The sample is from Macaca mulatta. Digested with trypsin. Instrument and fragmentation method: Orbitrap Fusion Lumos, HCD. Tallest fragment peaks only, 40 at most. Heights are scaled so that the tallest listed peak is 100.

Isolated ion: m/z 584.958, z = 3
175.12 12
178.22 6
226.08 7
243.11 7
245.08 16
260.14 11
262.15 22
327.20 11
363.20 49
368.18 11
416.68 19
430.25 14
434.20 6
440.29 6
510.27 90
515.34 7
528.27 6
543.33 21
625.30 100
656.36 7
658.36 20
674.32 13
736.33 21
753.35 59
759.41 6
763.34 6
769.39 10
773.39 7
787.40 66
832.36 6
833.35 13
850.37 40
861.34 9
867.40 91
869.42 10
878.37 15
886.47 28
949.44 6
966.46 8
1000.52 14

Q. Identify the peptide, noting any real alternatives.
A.
- MKGLIDEVNQDFTSR, 99%

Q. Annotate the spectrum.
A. y1 +R = 175.12 | y2 +S = 262.15 | y3 +T = 363.20 | y4 +F = 510.27 | y5 +D = 625.30 | y6 +Q = 753.35 | y7 +N = 867.40 | y7²⁺ = 434.20 | y8 +V = 966.46 | b2 +MK = 260.14 | b4 +GL = 430.25 | b5 +I = 543.33 | b6 +D = 658.36 | b7 +E = 787.40 | b8 +V = 886.47 | b9 +N = 1000.52 | y6-NH3 = 736.33 | y6-H2O²⁺ = 368.18 | y7-NH3 = 850.37 | y8-NH3 = 949.44 | b7-H2O = 769.39 | a5 = 515.34 | a7 = 759.41 | int NQ = 243.11 | int DE = 245.08

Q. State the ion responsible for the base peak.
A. That peak, m/z 625.30, is y5: the last 5 residues (DFTSR), charge 1+.